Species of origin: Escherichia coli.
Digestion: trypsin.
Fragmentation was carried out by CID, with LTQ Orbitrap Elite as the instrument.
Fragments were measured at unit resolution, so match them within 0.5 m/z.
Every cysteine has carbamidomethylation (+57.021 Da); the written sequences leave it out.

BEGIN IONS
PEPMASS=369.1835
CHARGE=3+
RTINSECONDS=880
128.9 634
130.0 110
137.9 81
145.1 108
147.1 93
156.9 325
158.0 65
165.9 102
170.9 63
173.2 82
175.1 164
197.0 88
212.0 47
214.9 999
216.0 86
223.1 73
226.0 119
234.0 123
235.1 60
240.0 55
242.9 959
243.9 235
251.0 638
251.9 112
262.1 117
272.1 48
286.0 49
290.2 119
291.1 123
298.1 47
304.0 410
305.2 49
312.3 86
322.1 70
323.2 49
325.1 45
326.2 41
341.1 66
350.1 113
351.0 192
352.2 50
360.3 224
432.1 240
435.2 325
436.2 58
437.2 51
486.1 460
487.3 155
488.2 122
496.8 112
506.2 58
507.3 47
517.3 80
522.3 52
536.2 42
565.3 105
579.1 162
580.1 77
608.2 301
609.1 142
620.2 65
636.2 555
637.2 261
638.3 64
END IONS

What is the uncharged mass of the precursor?
The neutral mass is 1104.529 Da, from (m/z − 1.00728) × 3.

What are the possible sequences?
IEDKNAMER
Confidence in the match: almost certain
Close rivals: none

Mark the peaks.
y1-18 at 156.9, y1 at 175.1, a2 at 214.9, b2 at 242.9, y2 at 304.0, y7^2 at 432.1, y3 at 435.2, y3+i at 436.2, b4 at 486.1, b4+i at 487.3, y8^2 at 496.8, y4 at 506.2, y5 at 620.2

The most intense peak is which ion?
Assignment for m/z 214.9: a2, i.e. the first 2 residues (IE), charge 1+, minus CO.

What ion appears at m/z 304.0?
The ion at m/z 304.0 is y2, corresponding to the last 2 residues (ER), charge 1+.